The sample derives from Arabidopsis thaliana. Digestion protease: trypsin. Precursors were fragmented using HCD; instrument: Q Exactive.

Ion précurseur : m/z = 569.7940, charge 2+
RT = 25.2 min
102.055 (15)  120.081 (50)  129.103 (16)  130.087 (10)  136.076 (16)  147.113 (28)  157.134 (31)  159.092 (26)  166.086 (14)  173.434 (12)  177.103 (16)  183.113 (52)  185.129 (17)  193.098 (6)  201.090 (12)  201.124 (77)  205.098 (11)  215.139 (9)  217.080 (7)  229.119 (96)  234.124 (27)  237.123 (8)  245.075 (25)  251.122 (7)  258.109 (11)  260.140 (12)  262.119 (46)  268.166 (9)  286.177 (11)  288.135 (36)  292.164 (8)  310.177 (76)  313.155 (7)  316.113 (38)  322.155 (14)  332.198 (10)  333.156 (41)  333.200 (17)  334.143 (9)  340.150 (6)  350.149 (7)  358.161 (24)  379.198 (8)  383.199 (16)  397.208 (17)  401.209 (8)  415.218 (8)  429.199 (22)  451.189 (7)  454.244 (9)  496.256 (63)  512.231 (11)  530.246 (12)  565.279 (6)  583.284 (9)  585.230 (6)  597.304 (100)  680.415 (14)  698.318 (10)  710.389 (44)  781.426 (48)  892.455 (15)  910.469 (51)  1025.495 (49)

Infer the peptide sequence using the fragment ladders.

The precursor ion (m/z 569.7940, charge 2+) has a neutral mass of 1137.573 Da.

The y series goes from the C-terminus, and its starting value is water plus a proton (19.018):
y1 147.113: +128.095 = K
y2 310.177: +163.064 = Y
y3 496.256: +186.079 = W
y4 597.304: +101.048 = T
y5 710.389: +113.085 = L/I
y6 781.426: +71.037 = A
y7 910.469: +129.043 = E
y8 1025.495: +115.026 = D
Delta (MH+ - last y): 113.09 = L/I

b series (read from the N-terminus; start 1.007, a proton):
b2 229.119: +228.112 = a gap consistent with D + L/I, or E + V, or M + P
b3 358.161: +129.042 = E
b4 429.199: +71.038 = A

Result: LDEAITWYK, 1137.571 Da (calculated). The masses do not tell L from I, so that choice is not read from the ladders.

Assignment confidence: near certain
Fragment assignments:
102.055	imm(E)
129.103	y1-H2O
130.087	y1-NH3
136.076	imm(Y)
147.113	y1
157.134	AI-CO internal
159.092	imm(W)
185.129	AI internal
201.124	a2
215.139	IT internal
229.119	b2
245.075	DE internal
260.140	TW-CO internal
268.166	AIT-H2O internal
286.177	AIT internal
288.135	TW internal
292.164	y2-H2O
310.177	y2
316.113	DEA internal
322.155	WY-CO internal
340.150	b3-H2O
350.149	WY internal
358.161	b3
415.218	EAIT internal
429.199	b4
496.256	y3
597.304	y4
710.389	y5
781.426	y6
892.455	y7-H2O
910.469	y7
1025.495	y8